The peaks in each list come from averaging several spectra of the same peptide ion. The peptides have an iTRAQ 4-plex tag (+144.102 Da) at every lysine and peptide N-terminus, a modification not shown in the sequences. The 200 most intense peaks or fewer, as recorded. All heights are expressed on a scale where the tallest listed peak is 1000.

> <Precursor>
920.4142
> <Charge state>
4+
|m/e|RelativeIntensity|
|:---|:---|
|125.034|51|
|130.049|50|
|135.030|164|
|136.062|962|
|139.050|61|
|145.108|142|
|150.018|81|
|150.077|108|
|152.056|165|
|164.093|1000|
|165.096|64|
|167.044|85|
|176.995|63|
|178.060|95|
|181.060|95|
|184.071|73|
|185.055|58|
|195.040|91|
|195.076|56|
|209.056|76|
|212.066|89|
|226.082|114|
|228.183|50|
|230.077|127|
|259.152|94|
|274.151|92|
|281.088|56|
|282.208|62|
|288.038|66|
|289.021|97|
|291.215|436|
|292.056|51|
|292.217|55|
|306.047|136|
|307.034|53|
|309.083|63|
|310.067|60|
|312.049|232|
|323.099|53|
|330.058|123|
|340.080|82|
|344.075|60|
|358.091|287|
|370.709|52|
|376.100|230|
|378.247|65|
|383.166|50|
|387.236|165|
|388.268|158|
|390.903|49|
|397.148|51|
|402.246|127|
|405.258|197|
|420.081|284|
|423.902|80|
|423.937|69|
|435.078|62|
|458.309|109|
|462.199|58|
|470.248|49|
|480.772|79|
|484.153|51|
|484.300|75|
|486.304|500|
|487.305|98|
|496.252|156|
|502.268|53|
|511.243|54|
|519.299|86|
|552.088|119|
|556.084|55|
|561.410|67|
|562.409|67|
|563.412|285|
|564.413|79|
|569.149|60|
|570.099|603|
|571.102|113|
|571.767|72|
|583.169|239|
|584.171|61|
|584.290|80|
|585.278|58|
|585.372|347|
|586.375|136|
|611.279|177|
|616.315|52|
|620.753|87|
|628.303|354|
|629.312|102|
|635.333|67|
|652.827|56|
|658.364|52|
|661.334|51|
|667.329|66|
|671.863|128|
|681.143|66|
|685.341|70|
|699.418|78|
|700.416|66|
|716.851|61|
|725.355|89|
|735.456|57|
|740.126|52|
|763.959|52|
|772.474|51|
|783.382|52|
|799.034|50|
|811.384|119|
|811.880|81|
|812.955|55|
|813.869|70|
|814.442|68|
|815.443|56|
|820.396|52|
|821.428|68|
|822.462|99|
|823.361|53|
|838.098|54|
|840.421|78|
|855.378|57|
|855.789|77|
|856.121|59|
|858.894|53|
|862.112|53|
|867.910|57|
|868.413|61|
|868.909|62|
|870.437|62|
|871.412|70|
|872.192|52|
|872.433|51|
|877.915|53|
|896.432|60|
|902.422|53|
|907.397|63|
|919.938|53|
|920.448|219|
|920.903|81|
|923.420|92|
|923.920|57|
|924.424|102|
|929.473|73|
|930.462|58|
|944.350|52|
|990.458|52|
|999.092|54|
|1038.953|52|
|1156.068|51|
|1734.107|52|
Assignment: EIVVNDDQNDDQNGDQNGDQNDDQNGDKK (confidence 0.90)
Formula: C136[13C]9H228N45[15N]3O64
Share of listed intensity explained: 23%
Bond coverage: 13 of 28
Fragment assignments: 145.108: whole tag, 274.151: b1, 282.208: y2^2+, 291.215: y1, 292.217: y1 iso1, 387.236: b2, 458.309: a3, 480.772: y6-NH3^2+, 486.304: b3, 487.305: b3 iso1, 563.412: y2, 564.413: y2 iso1, 585.372: b4, 586.375: b4 iso1, 652.827: y9-NH3^2+, 661.334: y9^2+, 699.418: b5, 700.416: b5 iso1, 716.851: y10-NH3^2+, 725.355: y10^2+, 735.456: y4, 811.384: y12^2+, 811.880: y12^2+ iso1, 814.442: b6, 815.443: b6 iso1, 923.420: y14-H2O^2+, 923.920: y14-H2O^2+ iso1, 924.424: y14-H2O^2+ iso2, 929.473: b7, 930.462: b7 iso1

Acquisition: The sample is from Plasmodium falciparum. Fragmentation method: HCD.